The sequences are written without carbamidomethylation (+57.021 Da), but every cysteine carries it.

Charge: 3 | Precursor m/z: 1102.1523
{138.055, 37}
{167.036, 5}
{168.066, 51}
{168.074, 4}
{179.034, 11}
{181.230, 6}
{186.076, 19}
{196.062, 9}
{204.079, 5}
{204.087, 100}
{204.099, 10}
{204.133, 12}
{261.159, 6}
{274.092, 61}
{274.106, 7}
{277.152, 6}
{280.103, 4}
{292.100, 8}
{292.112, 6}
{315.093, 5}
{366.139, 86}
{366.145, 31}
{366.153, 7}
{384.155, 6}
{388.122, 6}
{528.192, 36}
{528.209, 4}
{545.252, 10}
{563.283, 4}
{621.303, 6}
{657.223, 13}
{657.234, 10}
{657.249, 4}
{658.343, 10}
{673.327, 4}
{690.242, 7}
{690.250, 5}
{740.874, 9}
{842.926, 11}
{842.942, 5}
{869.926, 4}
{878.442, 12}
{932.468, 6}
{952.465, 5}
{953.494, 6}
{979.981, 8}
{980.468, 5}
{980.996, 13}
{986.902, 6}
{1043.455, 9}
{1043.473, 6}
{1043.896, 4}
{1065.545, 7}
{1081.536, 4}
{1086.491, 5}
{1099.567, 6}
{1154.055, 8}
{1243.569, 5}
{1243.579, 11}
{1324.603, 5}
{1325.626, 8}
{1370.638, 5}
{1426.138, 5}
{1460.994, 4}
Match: YLGN[Glycan:HexNAc3Hex4NeuAc1]ATAIFFLPDEGK
Certainty: probable, 90%
Also possible: none
Modifications: an N-glycan of composition HexNAc3Hex4NeuAc1 on N4
Precursor error: +0.7 ppm
Share of listed intensity explained: 63%
Bond coverage: 6 of 15
From protein: Alpha-1-antitrypsin (SERPINA1, P01009)
Position in protein: 268-283
Stretches of unproven order: Y1-L2, G3-A7, P12-E14, G15-K16
Interpreted peaks:
{138.055, 37} (HexNAc fragment)
{167.036, 5} (?)
{168.066, 51} (HexNAc-2H2O)
{168.074, 4} (?)
{179.034, 11} (?)
{181.230, 6} (?)
{186.076, 19} (HexNAc-H2O)
{196.062, 9} (?)
{204.079, 5} (?)
{204.087, 100} (HexNAc)
{204.099, 10} (?)
{204.133, 12} (y2)
{261.159, 6} (IF internal)
{274.092, 61} (NeuAc-H2O)
{274.106, 7} (?)
{277.152, 6} (b2)
{280.103, 4} (?)
{292.100, 8} (NeuAc)
{292.112, 6} (?)
{315.093, 5} (?)
{366.139, 86} (HexHexNAc)
{366.145, 31} (?)
{366.153, 7} (?)
{384.155, 6} (?)
{388.122, 6} (?)
{528.192, 36} (Hex2HexNAc)
{528.209, 4} (?)
{545.252, 10} (y5)
{563.283, 4} (?)
{621.303, 6} (?)
{657.223, 13} (?)
{657.234, 10} (HexHexNAcNeuAc)
{657.249, 4} (?)
{658.343, 10} (y6)
{673.327, 4} (b7-H2O)
{690.242, 7} (?)
{690.250, 5} (?)
{740.874, 9} (?)
{842.926, 11} (?)
{842.942, 5} (?)
{869.926, 4} (?)
{878.442, 12} (Y0++)
{932.468, 6} (?)
{952.465, 5} (y8)
{953.494, 6} (?)
{979.981, 8} (Y1++)
{980.468, 5} (?)
{980.996, 13} (?)
{986.902, 6} (?)
{1043.455, 9} (?)
{1043.473, 6} (?)
{1043.896, 4} (?)
{1065.545, 7} (y9)
{1081.536, 4} (b10-NH3)
{1086.491, 5} (?)
{1099.567, 6} (?)
{1154.055, 8} (?)
{1243.569, 5} (?)
{1243.579, 11} (Y4++)
{1324.603, 5} (Y5++)
{1325.626, 8} (?)
{1370.638, 5} (?)
{1426.138, 5} (?)
{1460.994, 4} (?)

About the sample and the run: Species sampled: Homo sapiens. The sample: run type: pooled QC; method: iterative MS/MS, 8 µl injection, HSA/immunoglobulin depleted. Digested with trypsin. Fragmentation was carried out by CID.